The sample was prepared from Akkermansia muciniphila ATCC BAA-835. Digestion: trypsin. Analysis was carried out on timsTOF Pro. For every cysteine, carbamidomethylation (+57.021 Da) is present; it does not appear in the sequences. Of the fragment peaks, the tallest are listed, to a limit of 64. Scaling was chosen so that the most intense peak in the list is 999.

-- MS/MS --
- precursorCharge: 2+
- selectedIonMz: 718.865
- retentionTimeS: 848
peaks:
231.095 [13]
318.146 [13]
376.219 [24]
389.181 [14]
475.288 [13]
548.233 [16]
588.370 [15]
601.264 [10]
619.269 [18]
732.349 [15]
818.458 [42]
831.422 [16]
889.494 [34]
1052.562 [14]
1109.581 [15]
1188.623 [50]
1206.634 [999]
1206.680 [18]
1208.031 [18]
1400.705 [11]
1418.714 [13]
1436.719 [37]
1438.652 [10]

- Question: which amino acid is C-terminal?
  K (lysine).

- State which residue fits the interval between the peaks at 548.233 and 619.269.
  Subtraction gives 71.036, which matches the residue mass of alanine (A) (71.037).

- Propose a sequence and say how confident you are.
  TEPGYATELVTQK
Assignment confidence: 0.99

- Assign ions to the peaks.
  y11 = 1206.63, y11-18 = 1188.62, y7 = 818.46, precursor = 1436.72, y8 = 889.49, y3 = 376.22, b6 = 619.27, b5 = 548.23, y5 = 588.37, y10 = 1109.58, y9 = 1052.56, internal PGYA = 389.18, b2 = 231.10, y4 = 475.29, internal PGY = 318.15, b6-18 = 601.26

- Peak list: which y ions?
  y3, y4, y5, y7, y8, y9, y10 and y11.